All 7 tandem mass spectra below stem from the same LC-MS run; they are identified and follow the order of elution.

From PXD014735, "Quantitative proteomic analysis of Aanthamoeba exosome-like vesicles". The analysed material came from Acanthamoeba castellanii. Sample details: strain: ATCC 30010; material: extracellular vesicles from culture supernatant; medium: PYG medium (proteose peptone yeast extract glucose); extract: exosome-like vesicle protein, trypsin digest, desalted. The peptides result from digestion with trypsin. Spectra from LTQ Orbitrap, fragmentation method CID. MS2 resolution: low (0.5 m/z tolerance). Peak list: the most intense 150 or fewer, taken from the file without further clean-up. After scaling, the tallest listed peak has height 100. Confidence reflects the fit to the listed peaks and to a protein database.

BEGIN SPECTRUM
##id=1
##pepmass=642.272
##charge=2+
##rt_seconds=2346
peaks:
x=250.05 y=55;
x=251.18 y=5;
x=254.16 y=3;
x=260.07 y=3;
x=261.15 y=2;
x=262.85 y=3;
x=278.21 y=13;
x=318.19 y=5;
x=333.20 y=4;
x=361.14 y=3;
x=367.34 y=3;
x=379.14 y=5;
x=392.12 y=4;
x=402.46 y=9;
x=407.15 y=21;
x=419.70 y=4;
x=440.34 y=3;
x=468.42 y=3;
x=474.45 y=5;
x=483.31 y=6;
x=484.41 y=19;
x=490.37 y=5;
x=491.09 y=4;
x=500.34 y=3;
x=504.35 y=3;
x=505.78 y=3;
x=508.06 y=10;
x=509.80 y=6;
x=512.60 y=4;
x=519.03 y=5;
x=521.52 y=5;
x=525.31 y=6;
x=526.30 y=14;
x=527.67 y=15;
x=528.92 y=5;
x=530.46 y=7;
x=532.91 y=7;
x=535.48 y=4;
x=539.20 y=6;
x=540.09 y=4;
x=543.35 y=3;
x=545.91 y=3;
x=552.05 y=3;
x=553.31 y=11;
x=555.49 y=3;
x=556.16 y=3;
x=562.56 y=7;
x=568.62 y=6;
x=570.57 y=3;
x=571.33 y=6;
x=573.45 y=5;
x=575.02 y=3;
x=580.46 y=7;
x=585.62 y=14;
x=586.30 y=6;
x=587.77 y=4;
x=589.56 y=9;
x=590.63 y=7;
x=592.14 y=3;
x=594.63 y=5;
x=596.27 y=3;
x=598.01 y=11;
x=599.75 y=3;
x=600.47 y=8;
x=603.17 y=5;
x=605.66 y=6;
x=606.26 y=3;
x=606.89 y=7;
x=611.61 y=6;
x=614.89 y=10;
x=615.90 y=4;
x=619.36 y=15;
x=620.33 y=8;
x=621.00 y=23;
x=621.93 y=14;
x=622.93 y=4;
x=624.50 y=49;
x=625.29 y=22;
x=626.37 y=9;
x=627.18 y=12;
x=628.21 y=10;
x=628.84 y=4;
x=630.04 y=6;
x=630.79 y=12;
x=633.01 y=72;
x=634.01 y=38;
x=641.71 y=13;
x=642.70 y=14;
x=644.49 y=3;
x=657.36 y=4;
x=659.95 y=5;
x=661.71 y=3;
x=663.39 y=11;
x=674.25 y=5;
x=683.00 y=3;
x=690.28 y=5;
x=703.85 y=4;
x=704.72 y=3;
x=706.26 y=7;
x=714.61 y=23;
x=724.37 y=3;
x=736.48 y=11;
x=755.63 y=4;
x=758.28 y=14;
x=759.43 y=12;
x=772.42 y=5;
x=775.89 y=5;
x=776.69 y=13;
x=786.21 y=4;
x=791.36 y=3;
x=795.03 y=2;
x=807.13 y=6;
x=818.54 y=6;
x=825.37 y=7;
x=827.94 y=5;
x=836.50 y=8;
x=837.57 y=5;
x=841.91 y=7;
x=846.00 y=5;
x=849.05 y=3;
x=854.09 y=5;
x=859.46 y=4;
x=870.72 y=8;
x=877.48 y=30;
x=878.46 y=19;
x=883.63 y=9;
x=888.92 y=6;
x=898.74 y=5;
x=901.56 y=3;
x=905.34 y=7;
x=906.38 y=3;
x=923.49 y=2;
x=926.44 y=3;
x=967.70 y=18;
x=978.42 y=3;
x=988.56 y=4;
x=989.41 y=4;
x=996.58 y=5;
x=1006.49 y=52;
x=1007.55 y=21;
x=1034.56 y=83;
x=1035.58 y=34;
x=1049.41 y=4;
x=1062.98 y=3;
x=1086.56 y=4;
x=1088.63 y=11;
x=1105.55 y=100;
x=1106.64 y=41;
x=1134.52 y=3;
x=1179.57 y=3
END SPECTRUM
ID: NYETLHFEAC[Carbamidomethyl], 0.99
Cleavages seen: 8 of 9
Fragment ions:
250.05 → y2
526.30 → y4
663.39 → y5
877.48 → y7
1006.49 → y8
585.62 → y9(2+)
278.21 → b2
407.15 → b3
508.06 → b4
1034.56 → b8
1105.55 → b9
553.31 → b9(2+)
859.46 → y7-H2O
260.07 → b2-H2O
1088.63 → b9-NH3
758.28 → b6 or y6-H2O
633.01 → prec-H2O(2+)
878.46 → y7 iso1
1007.55 → y8 iso1
1035.58 → b8 iso1
1106.64 → b9 iso1

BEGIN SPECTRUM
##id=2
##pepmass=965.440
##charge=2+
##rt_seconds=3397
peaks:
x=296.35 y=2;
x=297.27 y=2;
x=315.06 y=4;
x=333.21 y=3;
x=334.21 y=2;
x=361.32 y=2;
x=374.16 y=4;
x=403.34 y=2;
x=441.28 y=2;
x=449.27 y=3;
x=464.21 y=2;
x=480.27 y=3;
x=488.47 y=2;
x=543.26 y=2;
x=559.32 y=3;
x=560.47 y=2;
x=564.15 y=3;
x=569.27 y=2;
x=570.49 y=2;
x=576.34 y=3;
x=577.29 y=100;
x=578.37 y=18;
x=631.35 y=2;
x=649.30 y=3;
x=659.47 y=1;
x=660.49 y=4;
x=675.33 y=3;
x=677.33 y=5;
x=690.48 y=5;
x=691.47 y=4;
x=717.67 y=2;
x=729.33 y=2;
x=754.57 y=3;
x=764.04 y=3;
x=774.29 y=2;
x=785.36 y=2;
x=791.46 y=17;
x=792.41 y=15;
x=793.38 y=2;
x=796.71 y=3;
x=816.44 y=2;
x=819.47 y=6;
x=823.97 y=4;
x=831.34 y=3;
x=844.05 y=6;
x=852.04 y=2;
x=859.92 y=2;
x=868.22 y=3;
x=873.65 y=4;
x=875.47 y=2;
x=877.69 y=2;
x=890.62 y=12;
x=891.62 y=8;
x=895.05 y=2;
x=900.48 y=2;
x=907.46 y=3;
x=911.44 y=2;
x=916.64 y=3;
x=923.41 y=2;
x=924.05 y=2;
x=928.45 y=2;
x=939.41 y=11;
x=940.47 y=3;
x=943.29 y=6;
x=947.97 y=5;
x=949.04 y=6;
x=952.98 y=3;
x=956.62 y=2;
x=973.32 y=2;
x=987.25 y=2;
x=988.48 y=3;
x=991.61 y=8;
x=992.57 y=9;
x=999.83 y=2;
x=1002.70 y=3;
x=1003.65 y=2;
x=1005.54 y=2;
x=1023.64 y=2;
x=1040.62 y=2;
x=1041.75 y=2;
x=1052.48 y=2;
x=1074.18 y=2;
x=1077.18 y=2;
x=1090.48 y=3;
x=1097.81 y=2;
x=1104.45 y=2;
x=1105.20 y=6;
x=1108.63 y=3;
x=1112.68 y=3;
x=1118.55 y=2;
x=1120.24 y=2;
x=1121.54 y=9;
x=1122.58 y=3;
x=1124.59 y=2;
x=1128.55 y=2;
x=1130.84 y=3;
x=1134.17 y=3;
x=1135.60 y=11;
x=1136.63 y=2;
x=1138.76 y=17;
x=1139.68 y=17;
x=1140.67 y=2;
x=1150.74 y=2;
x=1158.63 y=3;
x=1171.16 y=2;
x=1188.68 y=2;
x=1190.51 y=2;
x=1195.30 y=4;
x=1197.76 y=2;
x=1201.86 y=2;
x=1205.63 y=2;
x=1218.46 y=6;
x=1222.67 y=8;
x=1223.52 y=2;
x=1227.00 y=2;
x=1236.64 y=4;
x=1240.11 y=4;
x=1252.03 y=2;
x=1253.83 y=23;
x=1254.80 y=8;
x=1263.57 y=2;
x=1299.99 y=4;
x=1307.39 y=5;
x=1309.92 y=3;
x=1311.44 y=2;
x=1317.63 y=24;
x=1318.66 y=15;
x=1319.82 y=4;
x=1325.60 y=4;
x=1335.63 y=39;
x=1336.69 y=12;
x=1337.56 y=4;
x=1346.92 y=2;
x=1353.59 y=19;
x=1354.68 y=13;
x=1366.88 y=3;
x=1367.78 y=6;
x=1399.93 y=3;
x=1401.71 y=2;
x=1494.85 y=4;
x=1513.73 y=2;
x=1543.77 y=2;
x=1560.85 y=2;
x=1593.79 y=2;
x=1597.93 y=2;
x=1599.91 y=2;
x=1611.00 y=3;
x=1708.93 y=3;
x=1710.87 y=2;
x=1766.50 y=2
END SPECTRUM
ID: C[Carbamidomethyl]C[Carbamidomethyl]DQLDFTVTIPFEGK, 0.99
Cleavages seen: 11 of 15
Fragment ions:
333.21 → y3
480.27 → y4
577.29 → y5
690.48 → y6
791.46 → y7
890.62 → y8
991.61 → y9
1138.76 → y10
1253.83 → y11
1366.88 → y12
1494.85 → y13
564.15 → b4
677.33 → b5
939.41 → b7
1040.62 → b8
1353.59 → b11
1597.93 → b13
559.32 → y5-H2O
873.65 → y8-NH3
1236.64 → y11-NH3
774.29 → b6-H2O
1121.54 → b9-H2O
1222.67 → b10-H2O
1335.63 → b11-H2O
1708.93 → b14-H2O
649.30 → a5
578.37 → y5 iso1
891.62 → y8 iso1
940.47 → b7 iso1
1254.80 → y11 iso1
1354.68 → b11 iso1

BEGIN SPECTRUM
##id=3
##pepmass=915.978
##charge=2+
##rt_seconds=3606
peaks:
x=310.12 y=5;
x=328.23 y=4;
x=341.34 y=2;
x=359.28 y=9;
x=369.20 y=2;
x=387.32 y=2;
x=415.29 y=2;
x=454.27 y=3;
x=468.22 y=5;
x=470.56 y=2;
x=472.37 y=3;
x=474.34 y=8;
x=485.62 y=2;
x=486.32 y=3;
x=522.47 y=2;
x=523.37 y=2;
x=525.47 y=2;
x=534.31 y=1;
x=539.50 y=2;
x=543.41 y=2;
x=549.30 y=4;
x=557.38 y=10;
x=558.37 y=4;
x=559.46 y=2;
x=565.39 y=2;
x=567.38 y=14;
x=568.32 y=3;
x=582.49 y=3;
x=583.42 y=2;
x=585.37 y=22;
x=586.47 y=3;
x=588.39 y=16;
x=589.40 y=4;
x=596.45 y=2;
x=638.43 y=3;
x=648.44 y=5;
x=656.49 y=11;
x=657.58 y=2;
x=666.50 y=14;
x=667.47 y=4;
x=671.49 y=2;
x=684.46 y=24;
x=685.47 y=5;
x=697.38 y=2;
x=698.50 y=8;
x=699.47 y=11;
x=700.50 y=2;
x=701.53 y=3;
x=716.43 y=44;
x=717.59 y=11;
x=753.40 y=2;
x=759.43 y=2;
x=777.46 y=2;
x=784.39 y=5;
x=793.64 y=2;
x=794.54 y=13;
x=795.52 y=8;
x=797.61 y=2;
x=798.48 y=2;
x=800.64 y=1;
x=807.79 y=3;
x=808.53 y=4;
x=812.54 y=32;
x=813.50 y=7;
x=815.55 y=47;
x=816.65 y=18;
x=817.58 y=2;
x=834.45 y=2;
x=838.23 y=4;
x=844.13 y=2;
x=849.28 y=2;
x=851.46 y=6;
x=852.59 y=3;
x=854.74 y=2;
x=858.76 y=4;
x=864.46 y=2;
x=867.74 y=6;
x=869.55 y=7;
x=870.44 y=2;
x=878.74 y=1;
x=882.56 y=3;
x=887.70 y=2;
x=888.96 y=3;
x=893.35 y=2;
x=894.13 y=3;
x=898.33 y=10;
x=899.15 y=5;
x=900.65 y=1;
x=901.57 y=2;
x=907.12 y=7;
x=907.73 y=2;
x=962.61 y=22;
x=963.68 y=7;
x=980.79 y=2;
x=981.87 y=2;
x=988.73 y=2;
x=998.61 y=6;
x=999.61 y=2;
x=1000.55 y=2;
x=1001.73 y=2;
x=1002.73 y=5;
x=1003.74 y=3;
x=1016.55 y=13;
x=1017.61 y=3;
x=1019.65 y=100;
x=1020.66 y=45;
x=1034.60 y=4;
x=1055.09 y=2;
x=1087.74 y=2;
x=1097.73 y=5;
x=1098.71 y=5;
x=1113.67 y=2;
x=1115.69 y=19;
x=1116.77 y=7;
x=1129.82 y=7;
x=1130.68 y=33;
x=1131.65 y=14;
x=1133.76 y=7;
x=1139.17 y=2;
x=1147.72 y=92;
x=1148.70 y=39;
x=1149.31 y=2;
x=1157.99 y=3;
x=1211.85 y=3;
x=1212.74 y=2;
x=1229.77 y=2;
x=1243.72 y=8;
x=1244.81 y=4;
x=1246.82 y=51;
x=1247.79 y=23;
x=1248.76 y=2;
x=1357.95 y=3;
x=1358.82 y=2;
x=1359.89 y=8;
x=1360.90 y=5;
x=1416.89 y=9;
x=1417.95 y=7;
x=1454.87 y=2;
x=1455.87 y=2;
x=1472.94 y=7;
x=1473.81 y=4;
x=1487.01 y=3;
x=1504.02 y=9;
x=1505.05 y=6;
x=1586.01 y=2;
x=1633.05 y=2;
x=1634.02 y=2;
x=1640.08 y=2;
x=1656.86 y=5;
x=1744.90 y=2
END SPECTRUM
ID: PTESGLVQGFVQNDLAR, 0.90
Cleavages seen: 13 of 16
Fragment ions:
359.28 → y3
474.34 → y4
588.39 → y5
716.43 → y6
815.55 → y7
962.61 → y8
1019.65 → y9
1147.72 → y10
1246.82 → y11
1359.89 → y12
1416.89 → y13
1504.02 → y14
328.23 → b3
415.29 → b4
472.37 → b5
585.37 → b6
684.46 → b7
812.54 → b8
869.55 → b9
1016.55 → b10
1115.69 → b11
1243.72 → b12
1472.94 → b14
1656.86 → b16
698.50 → y6-H2O
699.47 → y6-NH3
797.61 → y7-H2O
1130.68 → y10-NH3
454.27 → b5-H2O
567.38 → b6-H2O
666.50 → b7-H2O
794.54 → b8-H2O
851.46 → b9-H2O
998.61 → b10-H2O
1097.73 → b11-H2O
387.32 → a4
557.38 → a6
656.49 → a7
907.12 → prec-H2O(2+)
568.32 → b6-H2O iso1
586.47 → b6 iso1
589.40 → y5 iso1
685.47 → b7 iso1
700.50 → y6-NH3 iso1
717.59 → y6 iso1
813.50 → b8 iso1
816.65 → y7 iso1
870.44 → b9 iso1
963.68 → y8 iso1
1017.61 → b10 iso1
1020.66 → y9 iso1
1116.77 → b11 iso1
1131.65 → y10-NH3 iso1
1148.70 → y10 iso1
1244.81 → b12 iso1
1247.79 → y11 iso1
1360.90 → y12 iso1
1417.95 → y13 iso1
1473.81 → b14 iso1
1505.05 → y14 iso1

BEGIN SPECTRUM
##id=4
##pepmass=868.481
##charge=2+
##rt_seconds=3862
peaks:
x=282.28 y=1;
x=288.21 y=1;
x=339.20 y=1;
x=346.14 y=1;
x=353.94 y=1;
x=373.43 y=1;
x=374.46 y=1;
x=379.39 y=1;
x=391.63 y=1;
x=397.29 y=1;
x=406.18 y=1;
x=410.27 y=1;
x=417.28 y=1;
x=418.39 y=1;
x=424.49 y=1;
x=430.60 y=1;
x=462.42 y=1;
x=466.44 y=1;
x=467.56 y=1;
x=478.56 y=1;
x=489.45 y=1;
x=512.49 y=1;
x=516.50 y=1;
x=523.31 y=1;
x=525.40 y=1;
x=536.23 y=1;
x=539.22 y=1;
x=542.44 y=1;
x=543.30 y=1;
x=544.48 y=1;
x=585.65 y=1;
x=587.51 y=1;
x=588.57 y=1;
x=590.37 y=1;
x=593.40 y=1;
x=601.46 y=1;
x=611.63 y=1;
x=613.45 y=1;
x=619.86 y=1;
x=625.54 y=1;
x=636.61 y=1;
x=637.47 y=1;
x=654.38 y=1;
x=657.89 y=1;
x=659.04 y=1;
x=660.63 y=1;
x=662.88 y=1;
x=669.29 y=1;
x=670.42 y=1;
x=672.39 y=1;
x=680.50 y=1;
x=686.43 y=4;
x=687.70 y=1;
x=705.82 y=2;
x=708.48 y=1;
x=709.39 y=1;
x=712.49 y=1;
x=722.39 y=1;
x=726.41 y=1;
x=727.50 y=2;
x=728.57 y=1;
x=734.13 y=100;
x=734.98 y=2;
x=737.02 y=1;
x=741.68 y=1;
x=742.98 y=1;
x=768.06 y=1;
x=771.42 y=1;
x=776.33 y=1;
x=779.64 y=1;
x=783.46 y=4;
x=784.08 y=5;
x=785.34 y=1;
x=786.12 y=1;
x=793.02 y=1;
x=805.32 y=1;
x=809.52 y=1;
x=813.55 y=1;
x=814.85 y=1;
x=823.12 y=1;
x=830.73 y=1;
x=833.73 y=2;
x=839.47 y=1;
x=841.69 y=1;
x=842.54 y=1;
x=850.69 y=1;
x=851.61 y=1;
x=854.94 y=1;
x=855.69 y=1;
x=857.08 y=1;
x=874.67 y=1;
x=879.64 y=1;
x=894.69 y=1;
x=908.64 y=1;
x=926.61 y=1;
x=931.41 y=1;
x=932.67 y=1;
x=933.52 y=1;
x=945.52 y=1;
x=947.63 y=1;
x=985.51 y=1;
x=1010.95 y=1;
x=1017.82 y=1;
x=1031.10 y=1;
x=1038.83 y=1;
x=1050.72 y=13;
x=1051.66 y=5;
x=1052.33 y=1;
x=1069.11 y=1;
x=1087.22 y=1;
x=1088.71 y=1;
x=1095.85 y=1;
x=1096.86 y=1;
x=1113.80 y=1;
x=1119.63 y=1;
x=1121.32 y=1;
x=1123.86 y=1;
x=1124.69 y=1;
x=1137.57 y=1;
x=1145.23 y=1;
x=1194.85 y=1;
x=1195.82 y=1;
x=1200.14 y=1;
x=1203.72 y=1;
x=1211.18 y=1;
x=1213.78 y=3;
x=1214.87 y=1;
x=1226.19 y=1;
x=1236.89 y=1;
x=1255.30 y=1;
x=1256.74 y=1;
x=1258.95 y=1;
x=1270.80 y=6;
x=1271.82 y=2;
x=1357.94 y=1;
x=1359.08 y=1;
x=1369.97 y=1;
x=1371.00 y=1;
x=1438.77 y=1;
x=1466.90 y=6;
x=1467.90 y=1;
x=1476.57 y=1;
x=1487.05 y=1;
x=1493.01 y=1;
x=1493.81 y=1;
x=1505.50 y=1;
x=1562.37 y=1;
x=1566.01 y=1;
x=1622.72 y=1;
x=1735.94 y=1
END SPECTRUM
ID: VAVPVGYPNILAYFGR, 0.90
Cleavages seen: 5 of 15
Fragment ions:
1050.72 → y9
1213.78 → y10
1270.80 → y11
1466.90 → y13
734.13 → y13(2+)
686.43 → b7
783.46 → b8
1051.66 → y9 iso1
1214.87 → y10 iso1
1271.82 → y11 iso1
1467.90 → y13 iso1

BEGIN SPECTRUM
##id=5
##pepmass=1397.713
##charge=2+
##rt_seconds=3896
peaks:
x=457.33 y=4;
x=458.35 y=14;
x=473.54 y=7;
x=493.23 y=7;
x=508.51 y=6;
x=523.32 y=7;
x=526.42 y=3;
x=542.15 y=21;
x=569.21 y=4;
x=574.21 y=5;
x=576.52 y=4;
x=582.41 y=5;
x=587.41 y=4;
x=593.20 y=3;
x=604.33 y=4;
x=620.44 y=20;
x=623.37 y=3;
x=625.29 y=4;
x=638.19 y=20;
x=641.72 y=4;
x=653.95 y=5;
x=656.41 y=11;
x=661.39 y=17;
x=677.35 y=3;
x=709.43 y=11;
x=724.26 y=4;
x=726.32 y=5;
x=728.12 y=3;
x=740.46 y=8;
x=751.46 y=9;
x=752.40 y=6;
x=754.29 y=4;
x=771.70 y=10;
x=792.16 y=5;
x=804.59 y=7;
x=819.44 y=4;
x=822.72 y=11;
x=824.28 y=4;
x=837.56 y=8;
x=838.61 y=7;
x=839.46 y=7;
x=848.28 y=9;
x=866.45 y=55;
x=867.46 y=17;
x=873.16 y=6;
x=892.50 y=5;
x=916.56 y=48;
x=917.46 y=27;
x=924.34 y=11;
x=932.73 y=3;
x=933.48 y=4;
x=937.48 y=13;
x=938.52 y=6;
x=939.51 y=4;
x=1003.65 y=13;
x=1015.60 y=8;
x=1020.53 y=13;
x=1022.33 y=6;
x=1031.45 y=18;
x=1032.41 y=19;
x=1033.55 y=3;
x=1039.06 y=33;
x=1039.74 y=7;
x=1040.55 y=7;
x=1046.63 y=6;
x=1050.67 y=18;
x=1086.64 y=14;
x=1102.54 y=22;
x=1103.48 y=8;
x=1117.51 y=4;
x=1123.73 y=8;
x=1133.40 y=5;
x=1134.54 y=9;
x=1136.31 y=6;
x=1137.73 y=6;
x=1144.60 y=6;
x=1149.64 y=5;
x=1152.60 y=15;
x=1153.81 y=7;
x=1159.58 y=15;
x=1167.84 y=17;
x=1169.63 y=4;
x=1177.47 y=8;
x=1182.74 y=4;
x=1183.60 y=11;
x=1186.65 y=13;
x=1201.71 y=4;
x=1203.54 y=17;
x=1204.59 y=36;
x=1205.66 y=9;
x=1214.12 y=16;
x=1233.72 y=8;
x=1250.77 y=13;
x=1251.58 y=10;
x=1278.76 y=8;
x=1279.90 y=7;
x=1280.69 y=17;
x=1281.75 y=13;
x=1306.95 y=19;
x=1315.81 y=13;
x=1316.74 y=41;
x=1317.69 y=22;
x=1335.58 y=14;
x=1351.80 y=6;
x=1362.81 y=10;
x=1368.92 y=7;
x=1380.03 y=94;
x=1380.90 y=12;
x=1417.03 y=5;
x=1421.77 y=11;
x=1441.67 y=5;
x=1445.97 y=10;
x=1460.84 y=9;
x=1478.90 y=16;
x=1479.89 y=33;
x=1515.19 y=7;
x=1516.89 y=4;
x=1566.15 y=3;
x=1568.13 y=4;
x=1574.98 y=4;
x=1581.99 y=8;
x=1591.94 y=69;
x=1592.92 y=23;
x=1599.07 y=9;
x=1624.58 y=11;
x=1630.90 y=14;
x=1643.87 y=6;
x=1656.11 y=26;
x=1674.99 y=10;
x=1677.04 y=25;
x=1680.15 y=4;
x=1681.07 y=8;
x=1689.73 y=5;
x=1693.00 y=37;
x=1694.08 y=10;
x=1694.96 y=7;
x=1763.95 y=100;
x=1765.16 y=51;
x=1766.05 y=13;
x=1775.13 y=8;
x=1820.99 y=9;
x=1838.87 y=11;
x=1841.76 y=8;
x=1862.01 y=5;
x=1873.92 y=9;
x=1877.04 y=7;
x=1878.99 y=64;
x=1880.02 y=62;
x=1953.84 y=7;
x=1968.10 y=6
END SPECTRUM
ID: TVIDNVEGKPVQVVLTADPDFYDIF, 0.90
Cleavages seen: 11 of 24
Fragment ions:
819.44 → y6
916.56 → y7
1031.45 → y8
1102.54 → y9
1203.54 → y10
1316.74 → y11
1838.87 → y16
1183.60 → y21(2+)
1152.60 → b11
1280.69 → b12
1380.03 → b13
1478.90 → b14
1591.94 → b15
1693.00 → b16
1763.95 → b17
1878.99 → b18
1820.99 → y16-H2O
526.42 → b5-NH3
625.29 → b6-NH3
754.29 → b7-NH3
1134.54 → b11-H2O
1362.81 → b13-NH3
1460.84 → b14-H2O
1574.98 → b15-NH3
1674.99 → b16-H2O
1862.01 → b18-NH3
917.46 → y7 iso1
1103.48 → y9 iso1
1281.75 → b12 iso1
1317.69 → y11 iso1
1380.90 → b13 iso1
1592.92 → b15 iso1
1694.08 → b16 iso1
1880.02 → b18 iso1

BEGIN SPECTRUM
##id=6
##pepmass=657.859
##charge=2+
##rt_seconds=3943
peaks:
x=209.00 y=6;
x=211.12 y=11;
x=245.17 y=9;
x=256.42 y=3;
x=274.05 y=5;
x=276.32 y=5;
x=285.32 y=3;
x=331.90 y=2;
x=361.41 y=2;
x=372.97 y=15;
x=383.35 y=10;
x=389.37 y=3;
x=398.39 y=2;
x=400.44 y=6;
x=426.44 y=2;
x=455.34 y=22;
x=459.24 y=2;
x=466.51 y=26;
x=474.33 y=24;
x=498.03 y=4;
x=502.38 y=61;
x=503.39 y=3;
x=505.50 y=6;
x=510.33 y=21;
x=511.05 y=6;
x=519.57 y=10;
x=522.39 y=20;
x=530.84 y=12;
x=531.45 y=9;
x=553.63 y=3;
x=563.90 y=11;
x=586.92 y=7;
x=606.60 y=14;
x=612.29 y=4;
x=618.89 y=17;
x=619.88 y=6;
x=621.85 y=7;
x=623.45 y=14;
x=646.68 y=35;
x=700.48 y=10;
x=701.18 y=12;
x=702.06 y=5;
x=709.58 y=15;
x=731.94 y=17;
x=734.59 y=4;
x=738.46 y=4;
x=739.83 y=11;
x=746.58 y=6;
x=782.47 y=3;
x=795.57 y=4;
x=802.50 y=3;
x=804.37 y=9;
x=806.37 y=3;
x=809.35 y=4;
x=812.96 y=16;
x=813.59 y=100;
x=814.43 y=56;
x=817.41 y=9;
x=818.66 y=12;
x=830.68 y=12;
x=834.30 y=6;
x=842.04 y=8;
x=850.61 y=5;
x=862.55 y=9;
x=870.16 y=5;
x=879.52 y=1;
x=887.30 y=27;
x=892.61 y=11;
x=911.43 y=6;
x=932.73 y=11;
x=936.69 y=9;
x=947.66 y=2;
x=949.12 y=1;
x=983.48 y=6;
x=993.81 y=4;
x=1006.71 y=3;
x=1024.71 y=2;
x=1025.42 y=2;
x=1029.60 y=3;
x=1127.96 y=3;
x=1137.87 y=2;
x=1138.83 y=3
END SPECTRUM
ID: AFLGIPFADPPLG, 0.98
Cleavages seen: 7 of 12
Fragment ions:
383.35 → y4
813.59 → y8
983.48 → y10
389.37 → b4
502.38 → b5
746.58 → b7
817.41 → b8
932.73 → b9
1029.60 → b10
795.57 → y8-H2O
361.41 → a4
474.33 → a5
503.39 → b5 iso1
814.43 → y8 iso1

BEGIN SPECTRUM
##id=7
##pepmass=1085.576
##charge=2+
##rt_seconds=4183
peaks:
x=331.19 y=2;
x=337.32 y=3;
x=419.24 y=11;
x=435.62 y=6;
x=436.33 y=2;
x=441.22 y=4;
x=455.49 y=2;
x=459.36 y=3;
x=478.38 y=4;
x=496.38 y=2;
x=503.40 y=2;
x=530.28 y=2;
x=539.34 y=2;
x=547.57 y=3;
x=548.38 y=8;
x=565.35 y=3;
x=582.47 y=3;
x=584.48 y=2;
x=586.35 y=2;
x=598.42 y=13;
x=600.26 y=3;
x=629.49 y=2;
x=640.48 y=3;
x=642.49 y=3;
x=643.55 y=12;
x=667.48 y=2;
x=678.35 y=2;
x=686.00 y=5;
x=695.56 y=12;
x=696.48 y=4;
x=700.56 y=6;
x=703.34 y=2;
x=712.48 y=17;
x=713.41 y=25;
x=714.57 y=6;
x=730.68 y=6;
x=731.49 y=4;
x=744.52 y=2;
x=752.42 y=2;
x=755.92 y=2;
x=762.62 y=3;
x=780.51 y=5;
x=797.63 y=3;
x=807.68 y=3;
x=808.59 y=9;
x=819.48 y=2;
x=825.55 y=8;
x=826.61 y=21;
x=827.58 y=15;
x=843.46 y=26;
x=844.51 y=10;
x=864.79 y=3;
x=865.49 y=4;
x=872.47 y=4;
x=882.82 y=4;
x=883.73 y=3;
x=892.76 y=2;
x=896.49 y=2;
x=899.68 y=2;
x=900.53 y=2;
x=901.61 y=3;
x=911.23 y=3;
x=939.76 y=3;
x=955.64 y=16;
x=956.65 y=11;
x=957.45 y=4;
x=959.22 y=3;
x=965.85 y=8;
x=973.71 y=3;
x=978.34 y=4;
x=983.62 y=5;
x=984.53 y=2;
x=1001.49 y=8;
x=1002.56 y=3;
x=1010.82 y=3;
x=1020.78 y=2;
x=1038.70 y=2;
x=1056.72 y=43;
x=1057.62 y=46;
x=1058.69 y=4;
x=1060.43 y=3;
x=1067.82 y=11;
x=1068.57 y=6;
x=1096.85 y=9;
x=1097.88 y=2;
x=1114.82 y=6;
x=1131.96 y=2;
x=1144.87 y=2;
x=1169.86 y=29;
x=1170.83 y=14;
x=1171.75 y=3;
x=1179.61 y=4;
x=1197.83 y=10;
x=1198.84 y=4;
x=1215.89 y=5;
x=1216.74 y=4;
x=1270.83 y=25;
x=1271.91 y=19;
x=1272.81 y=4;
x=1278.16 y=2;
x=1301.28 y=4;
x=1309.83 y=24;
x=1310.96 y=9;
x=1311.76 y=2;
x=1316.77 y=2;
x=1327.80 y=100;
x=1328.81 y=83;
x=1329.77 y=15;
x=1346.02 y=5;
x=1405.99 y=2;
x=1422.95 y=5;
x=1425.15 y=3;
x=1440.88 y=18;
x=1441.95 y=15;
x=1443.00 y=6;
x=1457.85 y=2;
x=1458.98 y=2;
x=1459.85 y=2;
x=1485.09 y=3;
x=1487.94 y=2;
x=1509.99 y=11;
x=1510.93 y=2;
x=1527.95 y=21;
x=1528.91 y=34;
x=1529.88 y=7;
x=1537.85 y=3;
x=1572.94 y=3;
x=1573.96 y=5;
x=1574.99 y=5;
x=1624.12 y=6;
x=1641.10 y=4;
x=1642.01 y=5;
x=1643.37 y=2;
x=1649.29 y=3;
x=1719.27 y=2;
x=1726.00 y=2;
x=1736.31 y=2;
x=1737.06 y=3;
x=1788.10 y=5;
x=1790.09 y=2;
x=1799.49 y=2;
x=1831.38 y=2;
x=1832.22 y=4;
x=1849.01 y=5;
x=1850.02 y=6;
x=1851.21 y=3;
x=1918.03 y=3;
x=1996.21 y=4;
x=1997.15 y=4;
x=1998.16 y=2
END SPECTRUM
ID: GPVEFLSLGTLTEIDYLFR, 0.99
Cleavages seen: 14 of 18
Fragment ions:
598.42 → y4
713.41 → y5
826.61 → y6
955.64 → y7
1056.72 → y8
1169.86 → y9
1270.83 → y10
1327.80 → y11
1440.88 → y12
1527.95 → y13
1641.10 → y14
1788.10 → y15
643.55 → b6
843.46 → b8
1114.82 → b11
1215.89 → b12
1457.85 → b14
1572.94 → b15
1849.01 → b17
1996.21 → b18
695.56 → y5-H2O
808.59 → y6-H2O
1038.70 → y8-H2O
1309.83 → y11-H2O
1422.95 → y12-H2O
1509.99 → y13-H2O
712.48 → b7-H2O
825.55 → b8-H2O
983.62 → b10-H2O
1096.85 → b11-H2O
1197.83 → b12-H2O
973.71 → a10
714.57 → y5 iso1
844.51 → b8 iso1
956.65 → y7 iso1
984.53 → b10-H2O iso1
1097.88 → b11-H2O iso1
1170.83 → y9 iso1
1198.84 → b12-H2O iso1
1216.74 → b12 iso1
1271.91 → y10 iso1
1310.96 → y11-H2O iso1
1328.81 → y11 iso1
1441.95 → y12 iso1
1458.98 → b14 iso1
1642.01 → y14 iso1
1850.02 → b17 iso1
1997.15 → b18 iso1